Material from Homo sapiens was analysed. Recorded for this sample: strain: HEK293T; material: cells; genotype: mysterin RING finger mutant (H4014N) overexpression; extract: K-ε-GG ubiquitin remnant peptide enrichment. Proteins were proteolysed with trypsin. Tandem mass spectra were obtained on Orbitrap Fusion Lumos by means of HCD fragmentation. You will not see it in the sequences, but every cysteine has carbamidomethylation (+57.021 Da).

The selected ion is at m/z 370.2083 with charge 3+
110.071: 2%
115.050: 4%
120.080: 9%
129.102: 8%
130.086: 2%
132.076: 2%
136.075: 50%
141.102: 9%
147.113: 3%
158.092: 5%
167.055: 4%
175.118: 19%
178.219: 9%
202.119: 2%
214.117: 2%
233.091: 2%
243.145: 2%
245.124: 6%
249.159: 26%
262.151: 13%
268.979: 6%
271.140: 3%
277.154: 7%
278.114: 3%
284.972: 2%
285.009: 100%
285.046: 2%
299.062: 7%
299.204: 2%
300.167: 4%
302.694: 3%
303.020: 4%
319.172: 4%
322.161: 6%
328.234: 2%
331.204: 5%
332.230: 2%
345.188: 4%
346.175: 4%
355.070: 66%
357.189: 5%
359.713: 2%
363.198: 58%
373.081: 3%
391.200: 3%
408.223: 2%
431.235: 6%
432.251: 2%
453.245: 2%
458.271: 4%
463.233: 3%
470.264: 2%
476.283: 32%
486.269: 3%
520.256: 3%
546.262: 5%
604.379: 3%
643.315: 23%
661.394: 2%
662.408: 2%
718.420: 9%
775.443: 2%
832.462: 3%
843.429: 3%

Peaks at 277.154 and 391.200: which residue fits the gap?
Measured gap 114.046 versus residue mass 114.043: a match to asparagine (N).

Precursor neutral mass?
From (m/z − 1.00728) × 3 we get 1107.603 Da.

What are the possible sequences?
LYNK[+114.0429]ITSR
Certainty: 99%

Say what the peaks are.
| m/z | ion |
|---|---|
| 136.075 | immonium Y |
| 158.092 | y1-NH3 |
| 175.118 | y1 |
| 245.124 | y2-NH3 |
| 249.159 | a2 |
| 262.151 | y2 |
| 277.154 | b2 |
| 278.114 | int. YN |
| 345.188 | y3-H2O |
| 346.175 | y3-NH3 |
| 357.189 | int. NK[+114.0429] |
| 359.713 | y5++ |
| 363.198 | y3 |
| 391.200 | b3 |
| 408.223 | y6-NH3++ |
| 458.271 | y4-H2O |
| 476.283 | y4 |
| 718.420 | y5 |
| 832.462 | y6 |